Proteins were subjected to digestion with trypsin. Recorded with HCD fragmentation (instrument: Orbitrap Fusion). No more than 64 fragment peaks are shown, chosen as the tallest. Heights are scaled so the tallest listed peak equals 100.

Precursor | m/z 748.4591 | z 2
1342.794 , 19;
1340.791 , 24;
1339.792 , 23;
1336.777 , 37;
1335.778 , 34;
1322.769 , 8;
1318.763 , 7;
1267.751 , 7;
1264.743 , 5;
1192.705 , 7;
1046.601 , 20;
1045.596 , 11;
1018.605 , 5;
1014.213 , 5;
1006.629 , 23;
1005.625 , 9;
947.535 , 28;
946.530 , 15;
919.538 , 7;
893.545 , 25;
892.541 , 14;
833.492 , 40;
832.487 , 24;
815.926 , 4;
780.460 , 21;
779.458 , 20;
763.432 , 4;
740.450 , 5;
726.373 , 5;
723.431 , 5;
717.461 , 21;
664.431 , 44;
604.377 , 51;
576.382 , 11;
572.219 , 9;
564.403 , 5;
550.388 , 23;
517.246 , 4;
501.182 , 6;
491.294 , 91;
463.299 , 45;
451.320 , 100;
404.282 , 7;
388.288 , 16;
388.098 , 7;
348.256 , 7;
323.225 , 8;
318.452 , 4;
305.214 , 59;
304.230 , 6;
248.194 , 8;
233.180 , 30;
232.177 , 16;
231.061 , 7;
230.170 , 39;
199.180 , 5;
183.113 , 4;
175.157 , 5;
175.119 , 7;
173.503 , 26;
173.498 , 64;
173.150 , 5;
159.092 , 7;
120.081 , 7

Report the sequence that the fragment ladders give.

For the precursor at m/z 748.4591 in charge state 2+, the neutral mass is 1494.904 Da.

From a start of water plus a proton (19.018), the y ions read from the C-terminal end:
y1 451.320: +432.302 = K(+304.21)
y2 550.388: +99.068 = V
y3 664.431: +114.043 = N
y4 779.458: +115.027 = D
y5 892.541: +113.083 = L/I
y6 1005.625: +113.084 = L/I
Intact peptide (MH+) less the final y ion: 490.29 = W with the terminal +304.21

In the b series, reading runs from the N-terminus and begins at a proton (1.007):
b1 491.294: +490.287 = W with the terminal +304.21
b2 604.377: +113.083 = L/I
b3 717.461: +113.084 = L/I
b4 832.487: +115.026 = D
b5 946.530: +114.043 = N
b6 1045.596: +99.066 = V
The whole peptide (MH+ - H2O) lies 432.30 above the last b ion, matching K(+304.21)

This spectrum was matched to [TMTpro]-WLLDNVK[TMTpro], which has a computed mass of 1494.906 Da. The steps do not tell L from I, so the letters chosen there are not shown by the ladders.

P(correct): 99%
Peak labels: 451.320 = y1 | 550.388 = y2 | 664.431 = y3 | 779.458 = y4 | 892.541 = y5 | 1005.625 = y6 | 491.294 = b1 | 604.377 = b2 | 717.461 = b3 | 832.487 = b4 | 946.530 = b5 | 1045.596 = b6 | 463.299 = a1 | 576.382 = a2 | 159.092 = Imm-W | 305.214 = cleaved tag | 780.460 = y4 13C